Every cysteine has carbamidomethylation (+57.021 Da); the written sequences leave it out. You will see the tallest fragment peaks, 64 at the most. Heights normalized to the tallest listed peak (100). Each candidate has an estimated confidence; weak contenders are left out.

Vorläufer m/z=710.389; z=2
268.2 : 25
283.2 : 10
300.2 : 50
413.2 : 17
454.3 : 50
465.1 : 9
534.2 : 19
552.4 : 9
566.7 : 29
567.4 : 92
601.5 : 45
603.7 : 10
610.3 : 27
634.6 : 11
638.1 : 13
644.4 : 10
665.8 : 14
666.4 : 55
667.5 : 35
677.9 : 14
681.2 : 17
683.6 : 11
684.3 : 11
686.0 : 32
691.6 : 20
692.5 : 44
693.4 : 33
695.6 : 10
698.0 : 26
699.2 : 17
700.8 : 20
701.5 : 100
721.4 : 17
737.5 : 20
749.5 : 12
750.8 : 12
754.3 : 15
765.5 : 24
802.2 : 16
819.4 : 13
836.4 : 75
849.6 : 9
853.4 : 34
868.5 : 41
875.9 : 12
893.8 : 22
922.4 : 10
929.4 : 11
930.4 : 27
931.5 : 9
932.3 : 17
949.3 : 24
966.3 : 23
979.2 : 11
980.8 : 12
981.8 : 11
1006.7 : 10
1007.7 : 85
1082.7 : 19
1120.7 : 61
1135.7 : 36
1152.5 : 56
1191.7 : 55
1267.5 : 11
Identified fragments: 268.2 y2, 454.3 y3, 567.4 y4, 666.4 y5, 765.5 y6, 1007.7 y8, 1120.7 y9, 1191.7 y10, 300.2 b3, 413.2 b4, 754.3 b7, 853.4 b8, 283.2 b3-NH3, 701.5 precursor-H2O(2+)
Candidates, best first:
  NNALNQVVLWDK[Label:13C(6)] (0.99)
PTMs: a heavy SILAC label on K12
Molecular formula: C57[13C]6H100N18O19
Theoretical neutral mass: 1418.7613 Da
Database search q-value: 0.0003
Organism: Mus musculus

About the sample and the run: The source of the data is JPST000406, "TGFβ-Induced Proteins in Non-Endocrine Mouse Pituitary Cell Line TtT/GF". Species of origin: Mus musculus. TtT/GF cells SILAC-labelled (light Arg/Lys vs 13C6 Arg/Lys); vehicle (light) mixed with TGFβ or SB431542 (heavy) samples; proteins fractionated into about 24 fractions; LC-MS/MS on LTQ Orbitrap. Conditions of this sample: strain: TtT/GF; material: cultured cells; silac mix: vehicle (light) and TGFβ (heavy); fraction: fraction 8. Enzyme used for proteolysis: trypsin. Measured on LTQ Orbitrap. MS2 resolution: low (0.5 m/z tolerance).